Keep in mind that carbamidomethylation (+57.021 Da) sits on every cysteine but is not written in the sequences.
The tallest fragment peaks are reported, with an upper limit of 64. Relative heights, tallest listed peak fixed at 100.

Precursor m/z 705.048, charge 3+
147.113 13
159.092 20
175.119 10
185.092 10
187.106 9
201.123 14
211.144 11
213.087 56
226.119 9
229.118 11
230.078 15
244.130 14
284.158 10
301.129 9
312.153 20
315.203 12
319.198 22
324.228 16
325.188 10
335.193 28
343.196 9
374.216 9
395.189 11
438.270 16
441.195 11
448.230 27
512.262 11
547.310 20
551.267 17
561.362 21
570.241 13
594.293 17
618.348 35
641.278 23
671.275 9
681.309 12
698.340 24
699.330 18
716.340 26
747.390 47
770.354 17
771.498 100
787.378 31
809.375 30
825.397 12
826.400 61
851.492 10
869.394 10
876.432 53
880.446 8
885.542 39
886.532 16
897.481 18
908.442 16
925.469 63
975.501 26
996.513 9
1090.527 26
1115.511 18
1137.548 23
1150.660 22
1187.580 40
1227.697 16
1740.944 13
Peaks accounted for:
147.113: y1
187.106: b2
226.119: b3-H2O
244.130: b3
315.203: a4
324.228: PLL internal
325.188: b4-H2O
335.193: y3
343.196: b4
438.270: INPL internal
561.362: y5
716.340: b7
770.354: b8-NH3
771.498: y7
787.378: b8
885.542: y8
1115.511: b11
1227.697: y11
Match: VSGVMNQAVNDINPLLISTK
Probability: 0.99
Theoretical neutral mass: 2112.1249 Da
Cleavages seen: 12 of 19
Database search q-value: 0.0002
Protein: Proteins of 100 residues with WXG (SRIMR7_31020, A0ABY3ZDS8)
Species: Streptomyces rimosus
Precursor neutral mass: 2112.122 Da
Order taken from the database: V1-S2, M5-Q7, N10-D11, P14-L15, S18-T19

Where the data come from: The sample was obtained from Streptomyces rimosus subsp. rimosus. The sample: material: cells. Proteolytic enzyme: trypsin. The peptides were measured on Q Exactive HF. Processing: isotope clusters collapsed and converted to charge 1; other peaks left as measured.